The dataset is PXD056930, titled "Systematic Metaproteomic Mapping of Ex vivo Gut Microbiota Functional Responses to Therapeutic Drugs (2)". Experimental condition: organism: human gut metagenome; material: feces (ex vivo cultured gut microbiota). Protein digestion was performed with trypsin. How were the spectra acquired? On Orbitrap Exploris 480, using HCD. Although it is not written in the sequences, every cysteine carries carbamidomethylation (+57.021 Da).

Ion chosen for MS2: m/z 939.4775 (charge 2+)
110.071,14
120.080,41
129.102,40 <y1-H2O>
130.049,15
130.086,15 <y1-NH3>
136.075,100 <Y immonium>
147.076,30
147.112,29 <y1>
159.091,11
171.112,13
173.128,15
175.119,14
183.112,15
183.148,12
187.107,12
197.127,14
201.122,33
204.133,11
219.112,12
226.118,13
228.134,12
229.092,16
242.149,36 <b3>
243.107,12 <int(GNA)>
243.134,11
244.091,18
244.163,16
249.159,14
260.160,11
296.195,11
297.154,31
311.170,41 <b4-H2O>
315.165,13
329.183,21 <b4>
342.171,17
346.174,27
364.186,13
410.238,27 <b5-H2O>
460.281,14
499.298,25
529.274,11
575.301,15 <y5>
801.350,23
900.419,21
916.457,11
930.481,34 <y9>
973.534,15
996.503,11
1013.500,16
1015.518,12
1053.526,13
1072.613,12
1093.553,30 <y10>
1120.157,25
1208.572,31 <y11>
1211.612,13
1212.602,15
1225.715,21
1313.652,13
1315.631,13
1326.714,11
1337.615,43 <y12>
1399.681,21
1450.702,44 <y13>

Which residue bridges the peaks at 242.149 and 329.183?
Gap 87.034: serine (S), residue mass 87.032.

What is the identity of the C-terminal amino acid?
The residue is lysine (K).

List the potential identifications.
GALSVLEDYGNALDDVVK
Chance of being right: 99%

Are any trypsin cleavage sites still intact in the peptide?
No, none.

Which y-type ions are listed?
y1, y5, y9, y10, y11, y12 and y13.

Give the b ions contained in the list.
b3 and b4.